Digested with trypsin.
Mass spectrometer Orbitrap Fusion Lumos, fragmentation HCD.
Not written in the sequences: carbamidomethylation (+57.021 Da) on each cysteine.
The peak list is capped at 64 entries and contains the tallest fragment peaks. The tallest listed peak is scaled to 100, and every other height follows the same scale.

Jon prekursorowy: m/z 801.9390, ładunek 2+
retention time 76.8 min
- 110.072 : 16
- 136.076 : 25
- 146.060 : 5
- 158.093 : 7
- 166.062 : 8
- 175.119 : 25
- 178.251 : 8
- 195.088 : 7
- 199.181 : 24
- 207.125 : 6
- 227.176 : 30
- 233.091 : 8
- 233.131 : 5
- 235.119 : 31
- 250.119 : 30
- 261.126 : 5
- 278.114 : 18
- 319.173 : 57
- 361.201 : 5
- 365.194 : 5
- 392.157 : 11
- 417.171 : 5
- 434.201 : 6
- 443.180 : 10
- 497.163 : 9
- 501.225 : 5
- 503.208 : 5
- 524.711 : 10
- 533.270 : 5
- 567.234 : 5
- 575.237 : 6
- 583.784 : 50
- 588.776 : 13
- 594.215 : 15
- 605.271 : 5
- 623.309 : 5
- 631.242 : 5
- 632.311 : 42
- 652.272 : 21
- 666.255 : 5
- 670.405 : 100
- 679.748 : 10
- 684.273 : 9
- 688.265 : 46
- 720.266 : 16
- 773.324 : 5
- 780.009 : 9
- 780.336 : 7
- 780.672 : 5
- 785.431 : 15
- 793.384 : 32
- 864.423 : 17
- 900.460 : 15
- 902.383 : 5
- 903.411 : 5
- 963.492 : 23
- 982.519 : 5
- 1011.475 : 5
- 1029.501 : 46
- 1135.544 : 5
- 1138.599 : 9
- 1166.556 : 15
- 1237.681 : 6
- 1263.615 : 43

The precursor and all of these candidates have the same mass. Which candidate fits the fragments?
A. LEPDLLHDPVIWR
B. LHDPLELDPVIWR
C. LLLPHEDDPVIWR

The answer is C. Matched b and y ions stand at 4 for A, 5 for B and 11 for C.

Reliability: very strong
Assignments:
ion	m/z
y1	175.119
y2	361.201
y5	670.405
y6	785.431
y7	900.460
y8	1029.501
y9	1166.556
y9++	583.784
y10	1263.615
y10++	632.311
b2	227.176
y1-NH3	158.093
y10-H2O++	623.309
a2	199.181
internal PH-CO	207.125
internal PH	235.119
internal HEDD	497.163
internal PHEDD	594.215
Imm-H	110.072